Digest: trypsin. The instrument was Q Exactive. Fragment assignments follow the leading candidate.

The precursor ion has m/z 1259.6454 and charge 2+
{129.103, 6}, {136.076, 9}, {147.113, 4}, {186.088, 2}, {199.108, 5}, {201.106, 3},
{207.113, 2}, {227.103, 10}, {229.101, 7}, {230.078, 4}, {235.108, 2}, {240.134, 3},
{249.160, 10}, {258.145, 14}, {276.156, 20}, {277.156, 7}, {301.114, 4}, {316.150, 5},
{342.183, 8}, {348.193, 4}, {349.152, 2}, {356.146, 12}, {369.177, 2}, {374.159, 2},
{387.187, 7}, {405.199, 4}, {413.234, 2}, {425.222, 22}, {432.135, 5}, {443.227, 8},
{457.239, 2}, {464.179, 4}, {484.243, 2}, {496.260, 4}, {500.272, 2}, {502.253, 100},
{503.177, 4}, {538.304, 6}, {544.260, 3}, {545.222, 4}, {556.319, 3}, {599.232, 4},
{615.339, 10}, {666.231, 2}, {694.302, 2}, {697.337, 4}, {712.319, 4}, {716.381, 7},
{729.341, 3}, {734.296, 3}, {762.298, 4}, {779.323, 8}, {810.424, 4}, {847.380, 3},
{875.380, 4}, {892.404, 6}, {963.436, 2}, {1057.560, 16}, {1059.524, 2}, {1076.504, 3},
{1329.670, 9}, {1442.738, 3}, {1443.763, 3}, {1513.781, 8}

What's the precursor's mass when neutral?
Multiplying (m/z − 1.00728) by 2 gives a neutral mass of 2517.276 Da.

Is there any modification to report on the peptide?
No, none.

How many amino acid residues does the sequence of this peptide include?
23 residues long.

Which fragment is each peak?
129.10 -> y1-H2O | 136.08 -> Y immonium | 147.11 -> y1 | 186.09 -> internal AN | 199.11 -> internal PE-CO | 201.11 -> internal PM-CO | 207.11 -> internal YA-CO | 227.10 -> internal PE | 229.10 -> internal PM | 230.08 -> internal ND | 235.11 -> internal YA | 249.16 -> a2 | 258.15 -> y2-H2O | 276.16 -> y2 | 277.16 -> b2 | 301.11 -> internal AND | 316.15 -> internal SDL | 342.18 -> internal PML | 348.19 -> b3 | 349.15 -> internal YAN | 356.15 -> internal PEE | 387.19 -> y3-H2O | 405.20 -> y3 | 432.14 -> internal NDSD | 464.18 -> internal YAND | 484.24 -> y4-H2O | 502.25 -> y4 | 556.32 -> internal PMLTI | 615.34 -> y5 | 716.38 -> y6 | 762.30 -> b7-NH3 | 779.32 -> b7 | 875.38 -> b8-NH3 | 892.40 -> b8 | 1057.56 -> y9 | 1329.67 -> y12 | 1442.74 -> y13 | 1513.78 -> y14

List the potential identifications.
1. IYANDSDLLAISNAPMLTIPEEK (prob. 0.99)

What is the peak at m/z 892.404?
m/z 892.404 is assigned as b8, that is, the first 8 residues (IYANDSDL), charge 1+.

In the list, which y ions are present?
y1, y2, y3, y4, y5, y6, y9, y12, y13 and y14.